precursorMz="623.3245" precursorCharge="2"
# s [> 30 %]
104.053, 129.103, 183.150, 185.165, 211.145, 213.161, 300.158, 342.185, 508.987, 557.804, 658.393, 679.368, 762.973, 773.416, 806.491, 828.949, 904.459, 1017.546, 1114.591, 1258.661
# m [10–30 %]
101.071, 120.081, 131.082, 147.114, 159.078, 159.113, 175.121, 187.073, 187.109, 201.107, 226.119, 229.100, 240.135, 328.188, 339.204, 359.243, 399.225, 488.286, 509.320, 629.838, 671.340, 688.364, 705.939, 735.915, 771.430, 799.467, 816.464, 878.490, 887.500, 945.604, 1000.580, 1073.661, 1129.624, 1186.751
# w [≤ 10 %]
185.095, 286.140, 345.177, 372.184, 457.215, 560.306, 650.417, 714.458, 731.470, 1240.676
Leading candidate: MPLMDGLEALR - secure, 99%
Elemental formula: C53H92N14O16S2
Mass error: +7.0 ppm
Matched intensity: 36%
Cleavages seen: 8 of 10
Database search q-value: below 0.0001
Residues whose order the peaks leave open: G6-L7, A9-L10
Peaks accounted for: y1 = 175.121, y3 = 359.243, y4 = 488.286, y6 = 658.393, y7 = 773.416, y8 = 904.459, y9 = 1017.546, y10 = 1114.591, y10^2+ = 557.804, b2 = 229.100, b3 = 342.185, a2 = 201.107, internal-DGL = 286.140, internal-GLE = 300.158, internal-PLMD = 457.215, immonium M = 104.053
Probable co-eluting peptide: ASVSPQLLQTLKTELIK, charge 3, m/z 623.71; its peaks: y1 = 147.114, b2 = 159.078, b4 = 345.177, y6 = 731.470, y8 = 945.604, y9 = 1073.661, y10 = 1186.751

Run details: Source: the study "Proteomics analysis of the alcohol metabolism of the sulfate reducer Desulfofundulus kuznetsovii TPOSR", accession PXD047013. The analysed material came from Desulfofundulus sp. TPOSR. The sample: strain: TPOSR (DSM 110707); genome: GCF_011393055.1; material: cells; treatment: lactate (20 mM) as electron donor; time: mid-exponential phase. Digestion protease: trypsin. Acquisition: HCD on Orbitrap Exploris 480.